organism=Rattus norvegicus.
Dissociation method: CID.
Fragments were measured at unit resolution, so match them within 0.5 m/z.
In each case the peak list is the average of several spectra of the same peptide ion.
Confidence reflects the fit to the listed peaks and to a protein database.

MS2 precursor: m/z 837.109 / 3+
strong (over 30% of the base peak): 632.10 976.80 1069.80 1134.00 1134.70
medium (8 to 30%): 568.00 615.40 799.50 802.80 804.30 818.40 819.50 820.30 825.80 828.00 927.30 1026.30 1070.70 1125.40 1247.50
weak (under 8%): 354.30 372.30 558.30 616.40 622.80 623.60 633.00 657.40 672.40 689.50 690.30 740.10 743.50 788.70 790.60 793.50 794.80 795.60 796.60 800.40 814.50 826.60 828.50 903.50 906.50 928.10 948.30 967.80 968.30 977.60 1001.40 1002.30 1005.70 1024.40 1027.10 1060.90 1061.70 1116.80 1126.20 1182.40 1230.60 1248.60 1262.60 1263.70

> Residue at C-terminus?
K, that is, lysine.

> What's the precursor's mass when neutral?
Mass (neutral) 2508.305 Da, computed as (m/z − 1.00728) × 3.

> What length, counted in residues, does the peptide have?
Peptide length = 22 residues.

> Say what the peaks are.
[(354.30, "b3-H2O"), (558.30, "b5"), (568.00, "y10++"), (615.40, "y6"), (616.40, "y6 M+1"), (632.10, "y11++"), (657.40, "b6"), (689.50, "y12++"), (740.10, "y13++"), (743.50, "y7"), (799.50, "y21+++"), (802.80, "b14++"), (804.30, "y14++ or b7"), (903.50, "b8"), (906.50, "y8"), (927.30, "y16++"), (976.80, "y17++"), (1026.30, "y18++"), (1069.80, "y19++"), (1125.40, "y20-H2O++"), (1134.00, "y20++"), (1134.70, "y10"), (1247.50, "b11"), (1248.60, "b11 M+1"), (1262.60, "y11"), (1263.70, "y11 M+1")]

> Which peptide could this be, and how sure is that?
NKESVVFVQTDKPMYKPGQSVK
Confidence in the match: very strong, 99%